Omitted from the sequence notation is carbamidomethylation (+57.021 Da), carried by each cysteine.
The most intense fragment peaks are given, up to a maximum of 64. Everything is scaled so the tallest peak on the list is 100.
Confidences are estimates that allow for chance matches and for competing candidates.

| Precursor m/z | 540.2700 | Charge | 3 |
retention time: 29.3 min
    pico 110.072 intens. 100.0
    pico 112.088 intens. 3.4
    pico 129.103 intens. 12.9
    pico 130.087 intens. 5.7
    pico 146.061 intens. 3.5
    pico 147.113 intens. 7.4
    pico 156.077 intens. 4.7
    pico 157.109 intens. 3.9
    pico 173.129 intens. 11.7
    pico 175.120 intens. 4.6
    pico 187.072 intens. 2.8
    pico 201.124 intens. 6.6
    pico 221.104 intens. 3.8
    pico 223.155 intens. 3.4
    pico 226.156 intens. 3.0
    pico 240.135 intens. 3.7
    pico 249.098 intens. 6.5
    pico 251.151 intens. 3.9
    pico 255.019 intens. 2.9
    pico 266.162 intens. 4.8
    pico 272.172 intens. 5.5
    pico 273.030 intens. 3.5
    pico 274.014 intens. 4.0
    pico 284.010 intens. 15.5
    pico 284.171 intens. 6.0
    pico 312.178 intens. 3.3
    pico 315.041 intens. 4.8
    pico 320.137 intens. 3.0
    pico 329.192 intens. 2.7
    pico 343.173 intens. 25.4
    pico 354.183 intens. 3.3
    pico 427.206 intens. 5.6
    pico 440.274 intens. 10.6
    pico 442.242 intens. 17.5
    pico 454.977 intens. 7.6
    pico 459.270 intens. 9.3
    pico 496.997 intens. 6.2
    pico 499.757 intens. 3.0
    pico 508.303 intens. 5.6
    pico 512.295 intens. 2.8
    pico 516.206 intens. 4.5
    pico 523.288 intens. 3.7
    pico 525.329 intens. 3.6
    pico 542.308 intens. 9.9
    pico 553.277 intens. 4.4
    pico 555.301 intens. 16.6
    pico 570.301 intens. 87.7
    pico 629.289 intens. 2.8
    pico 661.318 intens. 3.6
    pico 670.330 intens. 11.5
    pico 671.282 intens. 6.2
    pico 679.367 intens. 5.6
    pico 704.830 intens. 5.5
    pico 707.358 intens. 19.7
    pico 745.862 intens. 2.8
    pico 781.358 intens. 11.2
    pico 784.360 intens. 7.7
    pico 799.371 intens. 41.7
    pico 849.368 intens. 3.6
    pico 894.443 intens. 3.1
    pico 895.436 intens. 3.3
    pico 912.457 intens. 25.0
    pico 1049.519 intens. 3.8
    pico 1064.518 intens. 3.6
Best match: RADVQHLEDDRHK
Estimated probability: 90%
Chemical formula: C66H107N25O23 | Calculated monoisotopic mass: 1617.7972 Da | Matched intensity: 72% | Taxon: Homo sapiens | Residues whose order the peaks leave open: R1-D3
What each peak is:
110.072  immonium H
112.088  immonium R-NH3
129.103  y1-H2O
130.087  y1-NH3
147.113  y1
187.072  internal AD
223.155  internal HL-CO
251.151  internal HL
266.162  y2-H2O
284.171  y2
343.173  b3
354.183  b6²⁺
440.274  y3
442.242  b4
516.206  internal EDDR
542.308  a5
553.277  b5-NH3
555.301  y4
570.301  b5
670.330  y5
679.367  a6
707.358  b6
781.358  y6-H2O
799.371  y6
894.443  y7-H2O
895.436  y7-NH3
912.457  y7
1049.519  y8
1064.518  b9

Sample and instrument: Source organism: Homo sapiens. Cleaved with trypsin. The experiment used HCD for fragmentation.